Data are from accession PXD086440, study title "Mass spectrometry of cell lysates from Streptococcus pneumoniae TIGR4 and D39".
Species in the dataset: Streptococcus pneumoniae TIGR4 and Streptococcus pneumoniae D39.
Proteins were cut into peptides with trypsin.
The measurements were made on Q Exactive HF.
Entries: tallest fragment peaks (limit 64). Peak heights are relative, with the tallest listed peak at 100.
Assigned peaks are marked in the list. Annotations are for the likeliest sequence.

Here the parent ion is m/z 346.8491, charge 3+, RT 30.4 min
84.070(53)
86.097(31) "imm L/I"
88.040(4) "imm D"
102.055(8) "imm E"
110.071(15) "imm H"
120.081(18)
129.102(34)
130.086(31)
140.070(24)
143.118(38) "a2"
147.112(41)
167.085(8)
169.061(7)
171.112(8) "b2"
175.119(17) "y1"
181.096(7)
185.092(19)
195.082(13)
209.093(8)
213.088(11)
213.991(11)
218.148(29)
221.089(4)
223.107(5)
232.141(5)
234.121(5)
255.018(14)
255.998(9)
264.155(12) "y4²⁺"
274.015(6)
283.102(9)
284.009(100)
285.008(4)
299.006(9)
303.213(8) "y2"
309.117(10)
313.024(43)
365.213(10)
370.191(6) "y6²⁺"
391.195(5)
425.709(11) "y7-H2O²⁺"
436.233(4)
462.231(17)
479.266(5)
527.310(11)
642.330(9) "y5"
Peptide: GLEPDSHKR, probability 0.99
Modifications: none
Formula: C43H71N15O15
Theoretical neutral mass: 1037.5254 Da
Error: +0.1 ppm
Intensity explained: 22%
Cleavages seen: 6 of 8
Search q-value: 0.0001
Protein's organism: Streptococcus pneumoniae